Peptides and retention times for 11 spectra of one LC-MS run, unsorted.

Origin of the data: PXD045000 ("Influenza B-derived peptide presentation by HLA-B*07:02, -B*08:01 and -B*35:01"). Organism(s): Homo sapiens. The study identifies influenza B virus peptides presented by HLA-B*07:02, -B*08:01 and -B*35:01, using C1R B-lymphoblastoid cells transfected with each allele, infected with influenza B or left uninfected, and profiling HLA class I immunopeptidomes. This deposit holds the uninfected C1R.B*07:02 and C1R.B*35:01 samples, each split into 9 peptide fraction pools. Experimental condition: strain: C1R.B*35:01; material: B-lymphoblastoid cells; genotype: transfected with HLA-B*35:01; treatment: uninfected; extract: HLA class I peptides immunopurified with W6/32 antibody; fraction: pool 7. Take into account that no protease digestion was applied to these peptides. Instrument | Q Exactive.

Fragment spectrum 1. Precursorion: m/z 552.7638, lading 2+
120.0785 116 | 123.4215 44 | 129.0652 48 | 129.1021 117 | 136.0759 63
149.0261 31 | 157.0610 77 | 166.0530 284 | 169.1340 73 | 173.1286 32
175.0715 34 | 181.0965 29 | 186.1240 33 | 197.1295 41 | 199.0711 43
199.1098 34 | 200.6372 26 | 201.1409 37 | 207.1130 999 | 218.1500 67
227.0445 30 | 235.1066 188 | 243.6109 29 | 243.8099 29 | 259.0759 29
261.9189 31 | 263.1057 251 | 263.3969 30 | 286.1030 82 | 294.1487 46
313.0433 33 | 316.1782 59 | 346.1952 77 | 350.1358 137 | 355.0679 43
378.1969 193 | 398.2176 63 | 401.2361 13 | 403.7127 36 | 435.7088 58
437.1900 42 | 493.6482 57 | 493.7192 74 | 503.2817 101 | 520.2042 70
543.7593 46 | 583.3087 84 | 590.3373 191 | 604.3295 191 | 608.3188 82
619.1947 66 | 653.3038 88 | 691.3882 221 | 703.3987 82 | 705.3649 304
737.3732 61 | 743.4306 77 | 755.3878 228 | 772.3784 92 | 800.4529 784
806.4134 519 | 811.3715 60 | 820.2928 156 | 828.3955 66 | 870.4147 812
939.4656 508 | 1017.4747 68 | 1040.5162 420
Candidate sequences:
1) SFDFRTGKM(+15.99) (near certain, 99%)
Interpreted peaks:
- 120.0785: Imm-F
- 166.0530: y1
- 186.1240: int. GK
- 207.1130: a2
- 235.1066: b2
- 294.1487: y2
- 346.1952: y6-CH4SO++
- 350.1358: b3
- 378.1969: y6++
- 403.7127: y7-CH4SO++
- 435.7088: y7++
- 543.7593: parent-H2O++
- 608.3188: y5
- 653.3038: b5
- 691.3882: y6-CH4SO
- 737.3732: y6-H2O
- 755.3878: y6
- 806.4134: y7-CH4SO
- 811.3715: b7
- 870.4147: y7
- 939.4656: b8
- 1017.4747: y8
Recorded at 29.5 min

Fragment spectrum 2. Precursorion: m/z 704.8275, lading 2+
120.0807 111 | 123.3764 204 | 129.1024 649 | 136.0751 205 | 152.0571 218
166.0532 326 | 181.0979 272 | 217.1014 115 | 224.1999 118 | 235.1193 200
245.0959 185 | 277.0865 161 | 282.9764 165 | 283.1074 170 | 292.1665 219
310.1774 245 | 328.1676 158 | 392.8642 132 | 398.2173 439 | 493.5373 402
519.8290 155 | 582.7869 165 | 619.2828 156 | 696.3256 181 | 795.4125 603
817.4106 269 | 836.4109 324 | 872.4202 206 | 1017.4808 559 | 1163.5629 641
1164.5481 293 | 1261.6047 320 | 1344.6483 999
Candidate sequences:
1) M(+15.99)PFAEDKTYKY (near certain, 99%)
Interpreted peaks:
- 120.0807: Imm-F
- 136.0751: Imm-Y
- 181.0979: b2-CH4SO
- 217.1014: a2
- 245.0959: b2
- 292.1665: y2-H2O
- 310.1774: y2
- 328.1676: b3-CH4SO
- 582.7869: y9++
- 696.3256: parent-NH3++
- 817.4106: y6
- 872.4202: b8-CH4SO
- 1017.4808: y8
- 1164.5481: y9
- 1261.6047: y10
Recorded at 31.2 min

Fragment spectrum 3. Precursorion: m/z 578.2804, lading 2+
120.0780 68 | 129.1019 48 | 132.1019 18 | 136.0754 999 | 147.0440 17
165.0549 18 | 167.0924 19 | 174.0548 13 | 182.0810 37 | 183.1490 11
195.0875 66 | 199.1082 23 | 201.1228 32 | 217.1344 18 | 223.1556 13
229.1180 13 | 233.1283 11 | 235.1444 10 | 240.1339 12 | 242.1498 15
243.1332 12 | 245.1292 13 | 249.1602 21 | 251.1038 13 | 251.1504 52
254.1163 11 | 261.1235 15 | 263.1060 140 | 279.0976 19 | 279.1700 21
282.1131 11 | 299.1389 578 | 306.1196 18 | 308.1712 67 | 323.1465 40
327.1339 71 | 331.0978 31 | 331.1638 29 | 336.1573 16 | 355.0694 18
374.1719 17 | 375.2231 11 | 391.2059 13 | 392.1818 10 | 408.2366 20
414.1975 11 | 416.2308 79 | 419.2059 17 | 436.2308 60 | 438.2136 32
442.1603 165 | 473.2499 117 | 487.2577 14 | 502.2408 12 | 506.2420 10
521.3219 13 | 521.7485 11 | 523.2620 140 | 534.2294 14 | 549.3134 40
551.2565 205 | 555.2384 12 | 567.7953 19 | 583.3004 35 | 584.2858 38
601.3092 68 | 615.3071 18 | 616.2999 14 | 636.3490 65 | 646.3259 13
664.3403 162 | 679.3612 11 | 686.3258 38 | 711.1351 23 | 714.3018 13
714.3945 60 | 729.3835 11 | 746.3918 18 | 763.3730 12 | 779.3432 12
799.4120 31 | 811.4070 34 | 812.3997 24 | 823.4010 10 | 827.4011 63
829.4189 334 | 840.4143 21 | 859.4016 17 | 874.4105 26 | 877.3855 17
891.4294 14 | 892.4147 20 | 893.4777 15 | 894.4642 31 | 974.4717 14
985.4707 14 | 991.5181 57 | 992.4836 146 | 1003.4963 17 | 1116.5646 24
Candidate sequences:
1) YYDLQGHLF (near certain, 99%)
Interpreted peaks:
- 136.0754: Imm-Y
- 167.0924: int. GH-CO
- 195.0875: int. GH
- 201.1228: int. DL-CO
- 223.1556: int. HL-CO
- 229.1180: int. DL
- 242.1498: int. LQ
- 251.1038: int. YD-CO
- 251.1504: int. HL
- 279.0976: int. YD
- 279.1700: y2
- 299.1389: a2
- 308.1712: int. GHL
- 323.1465: int. QGH
- 327.1339: b2
- 392.1818: int. YDL
- 414.1975: int. DLQG
- 416.2308: y3
- 436.2308: int. LQGH
- 442.1603: b3
- 473.2499: y4
- 584.2858: y5-NH3
- 601.3092: y5
- 714.3945: y6
- 811.4070: y7-H2O
- 812.3997: y7-NH3
- 829.4189: y7
- 877.3855: b7
- 974.4717: y8-H2O
- 992.4836: y8
Recorded at 57.7 min

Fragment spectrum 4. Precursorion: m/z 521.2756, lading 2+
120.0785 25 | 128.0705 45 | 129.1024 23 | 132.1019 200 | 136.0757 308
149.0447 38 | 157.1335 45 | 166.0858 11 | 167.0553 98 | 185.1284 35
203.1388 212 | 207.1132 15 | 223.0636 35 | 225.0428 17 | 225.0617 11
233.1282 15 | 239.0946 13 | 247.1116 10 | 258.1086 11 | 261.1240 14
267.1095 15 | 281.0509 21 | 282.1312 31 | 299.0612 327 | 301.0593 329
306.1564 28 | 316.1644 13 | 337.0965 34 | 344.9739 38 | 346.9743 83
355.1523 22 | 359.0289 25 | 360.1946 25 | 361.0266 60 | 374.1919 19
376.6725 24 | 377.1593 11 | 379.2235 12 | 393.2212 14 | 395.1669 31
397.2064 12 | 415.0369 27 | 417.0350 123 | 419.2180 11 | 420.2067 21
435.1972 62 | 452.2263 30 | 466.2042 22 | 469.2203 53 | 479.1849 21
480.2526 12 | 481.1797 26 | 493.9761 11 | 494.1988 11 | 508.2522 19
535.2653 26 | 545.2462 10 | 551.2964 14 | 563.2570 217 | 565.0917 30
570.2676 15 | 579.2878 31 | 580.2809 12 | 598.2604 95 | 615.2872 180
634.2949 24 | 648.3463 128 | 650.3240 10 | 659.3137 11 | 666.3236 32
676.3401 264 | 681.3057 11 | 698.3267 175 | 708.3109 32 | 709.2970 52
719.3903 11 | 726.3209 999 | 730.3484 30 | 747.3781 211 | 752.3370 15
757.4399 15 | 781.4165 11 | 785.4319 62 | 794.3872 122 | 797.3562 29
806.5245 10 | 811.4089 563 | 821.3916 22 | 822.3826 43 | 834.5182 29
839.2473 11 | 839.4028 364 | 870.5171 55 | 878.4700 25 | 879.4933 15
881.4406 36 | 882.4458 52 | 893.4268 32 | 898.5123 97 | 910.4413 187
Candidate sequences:
1) YPAHEQIAL (near certain, 99%)
Interpreted peaks:
- 132.1019: y1
- 136.0757: Imm-Y
- 185.1284: y2-H2O
- 203.1388: y2
- 233.1282: a2
- 261.1240: b2
- 306.1564: int. PAH
- 355.1523: b6-NH3++
- 377.1593: int. HEQ-H2O
- 395.1669: int. HEQ
- 420.2067: b7++
- 435.1972: int. PAHE
- 466.2042: int. AHEQ
- 469.2203: b4
- 508.2522: int. HEQI
- 563.2570: int. PAHEQ
- 570.2676: a5
- 598.2604: b5
- 676.3401: int. PAHEQI
- 698.3267: a6
- 708.3109: b6-H2O
- 709.2970: b6-NH3
- 726.3209: b6
- 781.4165: y7
- 811.4089: a7
- 821.3916: b7-H2O
- 822.3826: b7-NH3
- 839.4028: b7
- 878.4700: y8
- 882.4458: a8
- 893.4268: b8-NH3
- 910.4413: b8
Recorded at 38.8 min

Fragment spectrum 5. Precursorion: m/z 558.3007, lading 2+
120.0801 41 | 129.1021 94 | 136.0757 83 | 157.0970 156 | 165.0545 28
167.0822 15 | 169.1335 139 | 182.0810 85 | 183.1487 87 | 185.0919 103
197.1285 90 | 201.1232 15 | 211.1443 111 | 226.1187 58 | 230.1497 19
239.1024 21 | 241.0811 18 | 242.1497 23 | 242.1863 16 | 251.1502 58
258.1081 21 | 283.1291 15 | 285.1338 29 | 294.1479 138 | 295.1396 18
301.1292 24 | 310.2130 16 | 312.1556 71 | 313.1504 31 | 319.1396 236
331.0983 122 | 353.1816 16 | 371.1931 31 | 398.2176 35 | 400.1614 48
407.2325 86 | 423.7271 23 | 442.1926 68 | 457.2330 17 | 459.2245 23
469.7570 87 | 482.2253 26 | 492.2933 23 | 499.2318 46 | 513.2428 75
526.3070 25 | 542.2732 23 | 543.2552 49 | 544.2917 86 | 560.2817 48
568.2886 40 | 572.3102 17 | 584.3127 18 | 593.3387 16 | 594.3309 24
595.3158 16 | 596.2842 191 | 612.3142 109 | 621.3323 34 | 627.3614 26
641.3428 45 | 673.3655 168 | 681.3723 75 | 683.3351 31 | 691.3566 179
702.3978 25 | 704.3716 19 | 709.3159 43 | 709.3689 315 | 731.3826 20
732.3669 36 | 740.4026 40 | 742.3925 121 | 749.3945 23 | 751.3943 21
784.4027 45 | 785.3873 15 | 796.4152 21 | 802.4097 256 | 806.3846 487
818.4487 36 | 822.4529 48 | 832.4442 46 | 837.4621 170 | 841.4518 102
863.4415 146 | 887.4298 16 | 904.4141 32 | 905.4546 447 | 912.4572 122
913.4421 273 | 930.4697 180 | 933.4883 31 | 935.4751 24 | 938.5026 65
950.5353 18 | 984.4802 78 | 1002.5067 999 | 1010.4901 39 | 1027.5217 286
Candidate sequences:
1) LPVDFHIKM(+15.99) (near certain, 99%)
Interpreted peaks:
- 120.0801: Imm-F
- 183.1487: a2
- 211.1443: b2
- 230.1497: y2-CH4SO
- 294.1479: y2
- 310.2130: b3
- 312.1556: int. PVD
- 398.2176: int. FHI
- 400.1614: int. DFH
- 407.2325: y3
- 459.2245: int. PVDF
- 499.2318: int. VDFH
- 513.2428: int. DFHI
- 544.2917: y4
- 572.3102: b5
- 596.2842: int. PVDFH
- 627.3614: y5-CH4SO
- 681.3723: a6
- 691.3566: y5
- 709.3689: b6
- 742.3925: y6-CH4SO
- 806.3846: y6
- 822.4529: b7
- 841.4518: y7-CH4SO
- 905.4546: y7
- 1002.5067: y8
Likely also present: SPQELQLHY, charge 2, m/z 557.78; its peaks: y1 182.0810, b2 185.0919, b3 313.1504, y2 319.1396, b4 442.1926, y4 560.2817, y5 673.3655, b6 683.3351, b7 796.4152, y6 802.4097, y7 930.4697, y8 1027.5217
Recorded at 42.4 min

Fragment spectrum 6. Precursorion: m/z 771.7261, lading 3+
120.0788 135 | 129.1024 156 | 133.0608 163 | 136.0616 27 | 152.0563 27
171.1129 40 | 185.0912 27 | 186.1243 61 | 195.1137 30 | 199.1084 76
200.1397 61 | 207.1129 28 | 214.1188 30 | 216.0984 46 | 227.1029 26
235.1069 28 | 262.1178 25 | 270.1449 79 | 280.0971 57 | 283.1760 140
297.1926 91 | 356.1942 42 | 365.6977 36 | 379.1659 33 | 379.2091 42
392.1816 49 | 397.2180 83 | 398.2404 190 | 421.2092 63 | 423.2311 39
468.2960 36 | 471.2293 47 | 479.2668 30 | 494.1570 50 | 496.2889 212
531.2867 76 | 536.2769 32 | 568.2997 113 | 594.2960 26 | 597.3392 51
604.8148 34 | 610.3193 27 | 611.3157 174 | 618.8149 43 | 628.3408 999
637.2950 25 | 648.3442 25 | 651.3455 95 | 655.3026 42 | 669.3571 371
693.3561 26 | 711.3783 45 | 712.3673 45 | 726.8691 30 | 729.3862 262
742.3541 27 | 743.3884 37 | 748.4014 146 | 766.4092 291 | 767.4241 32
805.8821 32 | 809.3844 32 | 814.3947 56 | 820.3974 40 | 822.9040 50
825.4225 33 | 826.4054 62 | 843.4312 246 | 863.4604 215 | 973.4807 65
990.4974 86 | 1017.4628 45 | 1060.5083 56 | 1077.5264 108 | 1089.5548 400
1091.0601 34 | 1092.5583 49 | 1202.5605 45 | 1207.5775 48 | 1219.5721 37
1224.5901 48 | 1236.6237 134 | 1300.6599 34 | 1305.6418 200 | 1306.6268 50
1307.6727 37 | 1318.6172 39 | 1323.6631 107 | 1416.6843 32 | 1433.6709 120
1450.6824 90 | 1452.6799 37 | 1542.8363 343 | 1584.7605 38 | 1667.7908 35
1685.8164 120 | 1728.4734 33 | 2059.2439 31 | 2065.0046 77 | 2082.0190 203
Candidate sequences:
1) TPAKPSSPPPEFSFNTPGKNVN (near certain, 99%)
Interpreted peaks:
- 120.0788: Imm-F
- 133.0608: y1
- 171.1129: a2
- 185.0912: int. PS
- 186.1243: int. GK
- 195.1137: int. PP
- 199.1084: b2
- 200.1397: int. AK
- 207.1129: int. FS-CO
- 214.1188: y2-H2O
- 216.0984: int. NT
- 227.1029: int. PE
- 235.1069: int. FS
- 262.1178: int. FN
- 270.1449: b3
- 283.1760: int. PGK
- 297.1926: int. PAK
- 356.1942: y7-H2O++
- 397.2180: int. PGKN
- 398.2404: b4
- 421.2092: int. PPPE
- 423.2311: b9-H2O++
- 496.2889: int. PGKNV
- 531.2867: y5
- 536.2769: b11-H2O++
- 611.3157: y6-NH3
- 618.8149: b12++
- 628.3408: y6
- 651.3455: b7-H2O
- 669.3571: b7
- 711.3783: y7-H2O
- 712.3673: y7-NH3
- 726.8691: b14-H2O++
- 729.3862: y7
- 748.4014: b8-H2O
- 766.4092: b8
- 814.3947: y15-NH3++
- 822.9040: y15++
- 825.4225: y8-H2O
- 826.4054: y8-NH3
- 843.4312: y8
- 863.4604: b9
- 973.4807: y9-NH3
- 990.4974: y9
- 1060.5083: y10-NH3
- 1077.5264: y10
- 1089.5548: b11
- 1091.0601: b21++
- 1207.5775: y11-NH3
- 1224.5901: y11
- 1236.6237: b12
- 1305.6418: b13-H2O
- 1306.6268: b13-NH3
- 1323.6631: b13
- 1433.6709: y13-NH3
- 1450.6824: y13
- 1584.7605: b15
- 1667.7908: b16-H2O
- 1685.8164: b16
- 2065.0046: b20-NH3
- 2082.0190: b20
Recorded at 40.3 min

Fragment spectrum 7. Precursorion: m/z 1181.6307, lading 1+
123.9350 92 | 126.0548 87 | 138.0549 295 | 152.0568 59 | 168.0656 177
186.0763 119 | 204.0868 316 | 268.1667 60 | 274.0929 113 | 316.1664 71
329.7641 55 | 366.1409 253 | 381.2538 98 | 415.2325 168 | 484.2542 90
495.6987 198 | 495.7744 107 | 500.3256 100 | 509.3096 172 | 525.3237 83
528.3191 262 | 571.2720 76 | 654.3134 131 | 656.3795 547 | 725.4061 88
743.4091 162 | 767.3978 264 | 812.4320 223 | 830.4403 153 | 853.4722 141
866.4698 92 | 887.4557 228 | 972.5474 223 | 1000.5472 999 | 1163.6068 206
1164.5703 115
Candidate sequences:
1) FPAVLQSSGLY (near certain, 99%)
Interpreted peaks:
- 268.1667: int. PAV
- 316.1664: b3
- 415.2325: b4
- 500.3256: a5
- 509.3096: int. PAVLQ
- 528.3191: b5
- 654.3134: y6
- 656.3795: b6
- 725.4061: b7-H2O
- 743.4091: b7
- 767.3978: y7
- 812.4320: b8-H2O
- 830.4403: b8
- 866.4698: y8
- 887.4557: b9
- 972.5474: a10
- 1000.5472: b10
- 1163.6068: parent-H2O
Recorded at 69.5 min

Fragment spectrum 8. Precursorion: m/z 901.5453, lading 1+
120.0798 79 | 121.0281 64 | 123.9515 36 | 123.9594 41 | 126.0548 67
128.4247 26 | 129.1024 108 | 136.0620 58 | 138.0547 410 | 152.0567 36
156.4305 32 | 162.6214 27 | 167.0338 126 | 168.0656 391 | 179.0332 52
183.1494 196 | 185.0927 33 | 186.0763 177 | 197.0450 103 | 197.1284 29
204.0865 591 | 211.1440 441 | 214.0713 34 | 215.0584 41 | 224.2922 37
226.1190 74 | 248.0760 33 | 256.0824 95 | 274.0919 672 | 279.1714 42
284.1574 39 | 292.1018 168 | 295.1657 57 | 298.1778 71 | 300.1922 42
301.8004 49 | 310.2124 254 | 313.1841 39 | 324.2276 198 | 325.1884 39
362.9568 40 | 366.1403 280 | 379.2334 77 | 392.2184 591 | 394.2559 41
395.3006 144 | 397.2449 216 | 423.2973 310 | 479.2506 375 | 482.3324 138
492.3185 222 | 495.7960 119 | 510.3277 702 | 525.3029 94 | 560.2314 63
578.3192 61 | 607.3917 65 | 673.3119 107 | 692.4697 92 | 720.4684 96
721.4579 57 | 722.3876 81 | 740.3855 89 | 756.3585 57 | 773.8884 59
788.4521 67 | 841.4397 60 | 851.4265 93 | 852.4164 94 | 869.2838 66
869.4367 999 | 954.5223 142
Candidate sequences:
1) LPIVSPLY (near certain, 99%)
Interpreted peaks:
- 183.1494: a2
- 211.1440: b2
- 295.1657: y2
- 298.1778: int. SPL
- 300.1922: int. IVS
- 310.2124: int. PIV
- 324.2276: b3
- 392.2184: y3
- 395.3006: a4
- 397.2449: int. PIVS
- 423.2973: b4
- 479.2506: y4
- 482.3324: a5
- 492.3185: b5-H2O
- 510.3277: b5
- 578.3192: y5
- 692.4697: a7
- 720.4684: b7
- 788.4521: y7
Recorded at 69.8 min

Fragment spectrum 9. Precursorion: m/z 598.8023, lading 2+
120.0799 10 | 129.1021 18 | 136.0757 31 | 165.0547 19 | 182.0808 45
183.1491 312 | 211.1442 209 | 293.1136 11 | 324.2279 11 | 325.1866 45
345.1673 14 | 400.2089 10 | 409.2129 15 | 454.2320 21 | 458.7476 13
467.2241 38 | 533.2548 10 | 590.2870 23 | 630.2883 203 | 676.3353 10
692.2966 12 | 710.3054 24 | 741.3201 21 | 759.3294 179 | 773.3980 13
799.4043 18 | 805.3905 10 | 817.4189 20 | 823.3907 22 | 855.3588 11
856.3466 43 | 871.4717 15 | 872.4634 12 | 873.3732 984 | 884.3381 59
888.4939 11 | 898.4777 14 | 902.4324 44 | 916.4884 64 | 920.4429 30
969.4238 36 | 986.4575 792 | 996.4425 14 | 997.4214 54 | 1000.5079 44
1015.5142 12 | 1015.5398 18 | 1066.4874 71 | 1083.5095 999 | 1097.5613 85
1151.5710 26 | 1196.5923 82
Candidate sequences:
1) LPLNEYREY (near certain, 99%)
Interpreted peaks:
- 136.0757: Imm-Y
- 182.0808: y1
- 183.1491: a2
- 211.1442: b2
- 293.1136: y2-H2O
- 324.2279: b3
- 325.1866: int. PLN
- 454.2320: int. PLNE
- 467.2241: y3
- 533.2548: y8-H2O++
- 590.2870: parent-NH3++
- 630.2883: y4
- 741.3201: y5-H2O
- 759.3294: y5
- 773.3980: int. PLNEYR
- 855.3588: y6-H2O
- 856.3466: y6-NH3
- 873.3732: y6
- 969.4238: y7-NH3
- 986.4575: y7
- 1015.5142: b8
- 1066.4874: y8-NH3
- 1083.5095: y8
- 1196.5923: parent
Recorded at 42.1 min

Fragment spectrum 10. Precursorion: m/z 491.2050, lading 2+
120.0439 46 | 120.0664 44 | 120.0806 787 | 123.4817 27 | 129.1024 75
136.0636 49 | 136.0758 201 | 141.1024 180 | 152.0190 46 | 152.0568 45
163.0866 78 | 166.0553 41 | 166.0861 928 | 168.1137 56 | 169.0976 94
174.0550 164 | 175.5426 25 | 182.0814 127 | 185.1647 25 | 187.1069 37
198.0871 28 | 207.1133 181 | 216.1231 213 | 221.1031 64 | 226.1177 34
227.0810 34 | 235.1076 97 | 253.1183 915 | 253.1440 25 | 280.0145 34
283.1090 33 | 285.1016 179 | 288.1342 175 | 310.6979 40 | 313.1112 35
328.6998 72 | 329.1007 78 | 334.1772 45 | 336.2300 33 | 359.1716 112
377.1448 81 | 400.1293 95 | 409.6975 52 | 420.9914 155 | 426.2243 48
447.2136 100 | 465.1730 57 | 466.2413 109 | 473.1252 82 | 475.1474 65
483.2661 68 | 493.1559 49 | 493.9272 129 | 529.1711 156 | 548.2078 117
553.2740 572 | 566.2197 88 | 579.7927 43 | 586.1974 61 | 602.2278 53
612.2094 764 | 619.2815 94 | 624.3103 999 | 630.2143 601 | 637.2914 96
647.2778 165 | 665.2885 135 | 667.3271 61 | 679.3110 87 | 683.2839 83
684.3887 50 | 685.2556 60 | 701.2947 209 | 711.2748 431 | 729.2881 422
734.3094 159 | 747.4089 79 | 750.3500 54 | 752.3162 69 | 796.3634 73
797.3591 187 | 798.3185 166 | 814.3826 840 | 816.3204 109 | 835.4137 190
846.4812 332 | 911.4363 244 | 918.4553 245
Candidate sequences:
1) HM(+15.99)DETVSF (near certain, 99%)
Interpreted peaks:
- 120.0806: Imm-F
- 166.0861: y1
- 221.1031: b2-CH4SO
- 235.1076: y2-H2O
- 253.1183: y2
- 285.1016: b2
- 334.1772: y3-H2O
- 400.1293: b3
- 465.1730: b4-CH4SO
- 529.1711: b4
- 566.2197: b5-CH4SO
- 602.2278: a5
- 612.2094: b5-H2O
- 630.2143: b5
- 665.2885: b6-CH4SO
- 701.2947: a6
- 711.2748: b6-H2O
- 729.2881: b6
- 752.3162: b7-CH4SO
- 816.3204: b7
Recorded at 34.2 min

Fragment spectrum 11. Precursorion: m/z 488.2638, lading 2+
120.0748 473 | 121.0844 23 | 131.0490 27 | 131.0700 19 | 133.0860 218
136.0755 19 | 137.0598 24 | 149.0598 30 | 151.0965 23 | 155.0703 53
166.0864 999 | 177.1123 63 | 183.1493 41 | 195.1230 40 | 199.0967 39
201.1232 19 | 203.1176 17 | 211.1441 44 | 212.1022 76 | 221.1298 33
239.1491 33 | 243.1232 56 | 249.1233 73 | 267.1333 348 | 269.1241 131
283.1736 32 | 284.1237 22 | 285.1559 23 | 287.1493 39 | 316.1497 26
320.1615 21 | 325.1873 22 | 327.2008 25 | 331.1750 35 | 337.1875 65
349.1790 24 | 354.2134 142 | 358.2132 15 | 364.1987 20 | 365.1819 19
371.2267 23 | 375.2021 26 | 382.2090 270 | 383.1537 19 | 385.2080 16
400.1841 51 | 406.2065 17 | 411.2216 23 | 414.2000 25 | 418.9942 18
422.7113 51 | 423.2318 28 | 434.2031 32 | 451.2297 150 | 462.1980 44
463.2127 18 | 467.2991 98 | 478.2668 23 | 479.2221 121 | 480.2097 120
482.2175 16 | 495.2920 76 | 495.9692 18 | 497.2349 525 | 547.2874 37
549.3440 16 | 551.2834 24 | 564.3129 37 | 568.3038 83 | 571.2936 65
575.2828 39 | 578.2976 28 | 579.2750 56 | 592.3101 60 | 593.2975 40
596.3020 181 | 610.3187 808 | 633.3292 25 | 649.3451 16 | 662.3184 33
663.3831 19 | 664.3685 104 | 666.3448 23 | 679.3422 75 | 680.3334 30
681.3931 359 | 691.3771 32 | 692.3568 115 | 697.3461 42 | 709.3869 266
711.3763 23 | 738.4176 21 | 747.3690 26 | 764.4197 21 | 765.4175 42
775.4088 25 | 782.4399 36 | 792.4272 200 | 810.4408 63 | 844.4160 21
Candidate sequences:
1) LPNGLDVTF (near certain, 99%)
Interpreted peaks:
- 166.0864: y1
- 183.1493: a2
- 201.1232: int. VT
- 211.1441: b2
- 212.1022: int. PN
- 249.1233: y2-H2O
- 267.1333: y2
- 269.1241: int. PNG
- 285.1559: int. NGL
- 316.1497: int. DVT
- 325.1873: b3
- 354.2134: a4
- 364.1987: b4-H2O
- 365.1819: b4-NH3
- 382.2090: b4
- 385.2080: int. GLDV
- 400.1841: int. NGLD
- 467.2991: a5
- 478.2668: b5-NH3
- 495.2920: b5
- 497.2349: int. PNGLD
- 592.3101: b6-H2O
- 593.2975: b6-NH3
- 596.3020: int. PNGLDV
- 610.3187: b6
- 633.3292: y6-H2O
- 681.3931: a7
- 691.3771: b7-H2O
- 692.3568: b7-NH3
- 709.3869: b7
- 747.3690: y7-H2O
- 782.4399: a8
- 792.4272: b8-H2O
- 810.4408: b8
- 844.4160: y8-H2O
Recorded at 70.5 min